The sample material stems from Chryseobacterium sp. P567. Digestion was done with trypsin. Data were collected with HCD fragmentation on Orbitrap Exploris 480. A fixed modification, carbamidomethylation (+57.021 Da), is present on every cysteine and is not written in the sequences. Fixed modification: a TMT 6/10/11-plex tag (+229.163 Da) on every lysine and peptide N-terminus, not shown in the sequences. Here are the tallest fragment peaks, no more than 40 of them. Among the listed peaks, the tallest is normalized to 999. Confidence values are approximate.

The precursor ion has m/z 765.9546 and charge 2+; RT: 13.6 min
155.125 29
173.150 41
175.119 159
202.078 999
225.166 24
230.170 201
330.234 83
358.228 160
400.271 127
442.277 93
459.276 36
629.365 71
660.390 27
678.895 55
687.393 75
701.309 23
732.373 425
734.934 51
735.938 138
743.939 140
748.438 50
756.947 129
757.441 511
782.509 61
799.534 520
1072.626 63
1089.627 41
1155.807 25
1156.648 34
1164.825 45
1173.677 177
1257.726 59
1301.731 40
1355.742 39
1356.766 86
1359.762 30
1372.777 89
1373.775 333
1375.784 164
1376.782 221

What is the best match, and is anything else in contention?
QTGTDKPAVR, 0.99

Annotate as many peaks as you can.
175.119,y1
442.277,y4
799.534,y5
400.271,y5++
1072.626,y8
1173.677,y9
358.228,b1
459.276,b2
732.373,b5
1089.627,b6
1257.726,b8
629.365,b8++
678.895,b9++
782.509,y5-NH3
1156.648,y9-NH3
330.234,a1
756.947,precursor-H2O++
757.441,precursor-NH3++
230.170,cleaved tag

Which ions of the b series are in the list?
b1, b2, b5, b6, b8 and b9.

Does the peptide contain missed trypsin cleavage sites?
No.

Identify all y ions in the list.
y1, y4, y5, y8 and y9.